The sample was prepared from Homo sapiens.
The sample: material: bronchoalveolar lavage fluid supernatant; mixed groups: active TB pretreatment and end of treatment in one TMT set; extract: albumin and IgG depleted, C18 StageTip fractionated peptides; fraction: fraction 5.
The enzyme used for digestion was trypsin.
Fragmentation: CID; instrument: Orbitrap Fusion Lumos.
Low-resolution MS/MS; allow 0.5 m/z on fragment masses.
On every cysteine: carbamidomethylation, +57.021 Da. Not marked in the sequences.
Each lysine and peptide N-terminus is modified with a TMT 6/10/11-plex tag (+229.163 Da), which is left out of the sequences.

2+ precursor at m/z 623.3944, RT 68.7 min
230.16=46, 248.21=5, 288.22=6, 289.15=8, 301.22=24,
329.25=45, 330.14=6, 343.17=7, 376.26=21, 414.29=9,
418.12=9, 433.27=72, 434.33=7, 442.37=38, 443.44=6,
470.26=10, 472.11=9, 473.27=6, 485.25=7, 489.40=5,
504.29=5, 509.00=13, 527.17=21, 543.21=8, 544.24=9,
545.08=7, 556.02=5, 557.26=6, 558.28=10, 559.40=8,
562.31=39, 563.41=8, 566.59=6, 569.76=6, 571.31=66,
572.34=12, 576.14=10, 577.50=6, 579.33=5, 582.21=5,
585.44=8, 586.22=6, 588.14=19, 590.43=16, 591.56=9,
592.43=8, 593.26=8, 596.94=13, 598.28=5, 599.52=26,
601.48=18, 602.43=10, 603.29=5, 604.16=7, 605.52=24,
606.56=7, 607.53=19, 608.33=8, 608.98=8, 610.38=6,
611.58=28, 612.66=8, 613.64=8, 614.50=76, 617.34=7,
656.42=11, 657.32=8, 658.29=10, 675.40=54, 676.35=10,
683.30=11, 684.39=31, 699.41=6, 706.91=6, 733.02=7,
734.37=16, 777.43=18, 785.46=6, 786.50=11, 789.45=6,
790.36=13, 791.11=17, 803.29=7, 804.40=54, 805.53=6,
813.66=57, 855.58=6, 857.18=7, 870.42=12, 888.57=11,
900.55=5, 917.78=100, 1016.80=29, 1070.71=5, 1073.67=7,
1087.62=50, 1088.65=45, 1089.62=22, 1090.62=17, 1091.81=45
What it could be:
* VLELEGK (confident)
Backbone bonds with an ion: 6 of 6
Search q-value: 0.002
Measured neutral mass: 1244.774 Da
Order not shown by the fragments: none
Matched peaks:
376.26	y1
433.27	y2
562.31	y3
675.40	y4
804.40	y5
329.25	b1
442.37	b2
571.31	b3
684.39	b4
870.42	b6
900.55	y6-NH3
301.22	a1
414.29	a2
656.42	a4
785.46	a5
614.50	p-H2O++
434.33	y2 13C
443.44	b2 13C
563.41	y3 13C
572.34	b3 13C
676.35	y4 13C
805.53	y5 13C